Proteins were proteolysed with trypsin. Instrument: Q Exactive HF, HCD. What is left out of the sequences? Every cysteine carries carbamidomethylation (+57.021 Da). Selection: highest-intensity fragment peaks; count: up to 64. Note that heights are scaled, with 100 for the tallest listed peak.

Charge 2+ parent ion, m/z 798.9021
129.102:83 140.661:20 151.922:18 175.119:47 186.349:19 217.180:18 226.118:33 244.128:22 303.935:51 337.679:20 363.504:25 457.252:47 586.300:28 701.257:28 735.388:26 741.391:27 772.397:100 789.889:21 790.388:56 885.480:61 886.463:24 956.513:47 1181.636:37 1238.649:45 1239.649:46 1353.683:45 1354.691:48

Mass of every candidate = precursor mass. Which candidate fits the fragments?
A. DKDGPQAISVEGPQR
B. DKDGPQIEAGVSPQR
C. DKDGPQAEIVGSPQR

Answer: A
Match counts for b and y ions: 11 for A, 7 for B and 8 for C.

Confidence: high
Fragment ions: 175.119 y(1); 457.252 y(4); 586.300 y(5); 772.397 y(7); 885.480 y(8); 956.513 y(9); 1181.636 y(11); 1238.649 y(12); 1353.683 y(13); 741.391 y(14)++; 244.128 b(2); 226.118 b(2)-H2O; 789.889 p-H2O++; 790.388 p-NH3++; 1239.649 y(12) isotope; 1354.691 y(13) isotope